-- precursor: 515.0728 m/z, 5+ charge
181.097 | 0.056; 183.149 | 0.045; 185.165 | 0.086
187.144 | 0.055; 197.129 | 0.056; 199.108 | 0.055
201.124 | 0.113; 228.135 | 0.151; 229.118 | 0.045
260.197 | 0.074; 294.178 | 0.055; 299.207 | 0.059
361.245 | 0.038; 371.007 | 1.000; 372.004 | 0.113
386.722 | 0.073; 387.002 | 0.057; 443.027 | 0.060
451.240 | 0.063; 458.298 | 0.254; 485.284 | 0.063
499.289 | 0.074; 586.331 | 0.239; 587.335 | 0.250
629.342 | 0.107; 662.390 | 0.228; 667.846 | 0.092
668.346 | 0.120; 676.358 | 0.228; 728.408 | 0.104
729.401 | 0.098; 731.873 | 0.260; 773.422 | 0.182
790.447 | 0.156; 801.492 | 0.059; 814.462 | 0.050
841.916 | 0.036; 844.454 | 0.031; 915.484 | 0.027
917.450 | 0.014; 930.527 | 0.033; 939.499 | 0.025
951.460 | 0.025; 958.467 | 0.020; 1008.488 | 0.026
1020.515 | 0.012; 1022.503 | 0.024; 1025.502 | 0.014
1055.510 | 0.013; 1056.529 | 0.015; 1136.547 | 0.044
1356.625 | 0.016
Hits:
1) VGAVNADKHQSLGGQYGVQGFPTIK 0.90
Mass error: +1.4 ppm
From protein: Protein disulfide-isomerase A6 (Pdia6, Q922R8)
Position in protein: 78-102
Protein's organism: Mus musculus
Measured neutral mass: 2570.328 Da
Order not fixed by the main ion series: V1-A3, V4-Q10, S11-L12, Y16-G17, G20-F21, I24-K25
What each peak is:
260.197	y(2)
361.245	y(3)
458.298	y(4)
662.390	y(6)
790.447	y(7)
676.358	y(13)^2
228.135	b(3)
1020.515	b(10)
667.846	b(14)^2
731.873	b(15)^2
841.916	b(17)^2
773.422	y(7)-NH3
386.722	y(7)-H2O^2
668.346	b(14)^2 13C

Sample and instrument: Organism of origin: Mus musculus. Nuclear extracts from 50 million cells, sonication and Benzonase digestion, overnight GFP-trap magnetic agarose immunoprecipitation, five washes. The sample: material: nuclear extract; extract: GFP-trap immunoprecipitate. The peptides come from proteins digested with trypsin. Acquisition: HCD on Q Exactive HF-X.